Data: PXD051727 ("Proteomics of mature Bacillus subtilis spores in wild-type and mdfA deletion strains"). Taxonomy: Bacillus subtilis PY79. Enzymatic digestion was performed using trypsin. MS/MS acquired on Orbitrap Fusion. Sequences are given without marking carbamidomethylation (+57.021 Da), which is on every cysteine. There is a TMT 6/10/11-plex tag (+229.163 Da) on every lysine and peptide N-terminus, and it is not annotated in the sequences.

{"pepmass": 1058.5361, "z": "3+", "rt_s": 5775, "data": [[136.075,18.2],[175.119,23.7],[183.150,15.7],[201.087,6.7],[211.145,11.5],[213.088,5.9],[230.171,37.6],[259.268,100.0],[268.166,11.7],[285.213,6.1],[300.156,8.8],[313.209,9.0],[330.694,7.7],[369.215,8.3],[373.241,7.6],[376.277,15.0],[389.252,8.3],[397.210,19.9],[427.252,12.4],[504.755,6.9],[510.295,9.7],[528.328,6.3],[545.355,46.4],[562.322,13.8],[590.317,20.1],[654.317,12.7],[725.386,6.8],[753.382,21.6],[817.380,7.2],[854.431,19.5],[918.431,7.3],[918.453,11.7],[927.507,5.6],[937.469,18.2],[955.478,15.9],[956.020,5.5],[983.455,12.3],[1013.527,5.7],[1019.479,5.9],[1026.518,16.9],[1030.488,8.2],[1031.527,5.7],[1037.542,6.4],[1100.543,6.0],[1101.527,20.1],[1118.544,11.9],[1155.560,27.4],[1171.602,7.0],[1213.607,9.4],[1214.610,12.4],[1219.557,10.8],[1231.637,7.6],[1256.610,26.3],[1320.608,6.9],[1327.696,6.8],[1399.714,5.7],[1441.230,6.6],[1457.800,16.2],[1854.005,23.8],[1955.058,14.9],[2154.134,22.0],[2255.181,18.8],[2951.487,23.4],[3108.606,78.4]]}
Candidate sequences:
1) M(ox)NYYTTAETPLGELIIAEEEDRITR | very strong, 99%
Modifications: oxidation on M1
Precursor error: +2.0 ppm
Bond coverage: 13 of 24
Protein's organism: Bacillus subtilis
Annotated peaks: 136.08: immonium Y; 175.12: y1; 230.17: tag ion; 268.17: internal PLG; 300.16: internal LGE; 330.69: y5²⁺; 369.22: internal TPLG; 389.25: y3; 397.21: internal PLGE; 427.25: b2-CH4SO; 510.30: internal PLGEL; 528.33: y4-NH3; 545.36: y4; 590.32: b3-CH4SO; 654.32: b3; 753.38: b4-CH4SO; 817.38: b4; 854.43: b5-CH4SO; 918.43: b5; 927.51: y16²⁺; 955.48: b6-CH4SO; 1019.48: b6; 1026.52: b7-CH4SO; 1030.49: y8-NH3; 1100.54: y9-H2O; 1101.53: y9-NH3; 1118.54: y9; 1155.56: b8-CH4SO; 1213.61: y10-H2O; 1214.61: y10-NH3; 1219.56: b8; 1231.64: y10; 1256.61: b9-CH4SO; 1320.61: b9; 1327.70: y11-NH3; 1441.23: b23-NH3²⁺; 1457.80: y12; 1854.01: y16; 1955.06: y17